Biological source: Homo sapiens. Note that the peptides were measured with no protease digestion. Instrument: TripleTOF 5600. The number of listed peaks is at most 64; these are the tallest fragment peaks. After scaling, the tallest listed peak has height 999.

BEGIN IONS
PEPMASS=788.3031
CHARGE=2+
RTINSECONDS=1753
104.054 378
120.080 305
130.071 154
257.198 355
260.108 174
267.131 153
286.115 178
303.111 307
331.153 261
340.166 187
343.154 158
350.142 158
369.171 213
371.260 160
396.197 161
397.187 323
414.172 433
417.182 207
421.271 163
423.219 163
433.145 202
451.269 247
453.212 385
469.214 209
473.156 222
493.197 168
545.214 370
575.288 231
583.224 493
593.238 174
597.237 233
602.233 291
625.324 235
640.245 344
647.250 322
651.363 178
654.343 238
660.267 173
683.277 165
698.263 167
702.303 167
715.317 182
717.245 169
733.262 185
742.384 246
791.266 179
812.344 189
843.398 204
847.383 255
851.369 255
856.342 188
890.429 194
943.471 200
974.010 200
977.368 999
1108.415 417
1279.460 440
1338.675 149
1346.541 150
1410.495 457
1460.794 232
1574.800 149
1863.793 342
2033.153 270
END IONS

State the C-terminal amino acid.
Phenylalanine, F.

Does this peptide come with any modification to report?
Yes, modified as follows: oxidation on M9.

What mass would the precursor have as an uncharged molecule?
Subtract 1.00728 from the m/z and multiply the result by 2: 1574.592 Da.

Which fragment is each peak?
b3 +PGM = 286.115, b4 +G = 343.154, b5 +A = 414.172, b6 +M = 545.214, b7 +G = 602.233, b12 = 977.368, b13 +M = 1108.415, b16 +GGG = 1279.460, b17 +M = 1410.495, b11-CH4SO = 856.342, int(MGA) = 260.108, int(GGGM) = 303.111, immonium M = 104.054, immonium F = 120.080

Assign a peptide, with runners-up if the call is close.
{"PGMGAMGGM(ox)GGGMGGGMF": "fairly high, 90%", "PGMGAMGGMGGGM(ox)GGGMF": "very low, 5%"}
The doubt is over which residue is modified.

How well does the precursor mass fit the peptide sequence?
Computed m/z 788.2977, giving +6.9 ppm error.

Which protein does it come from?
60 kDa heat shock protein, mitochondrial (HSPD1, P10809), residues 556 to 573.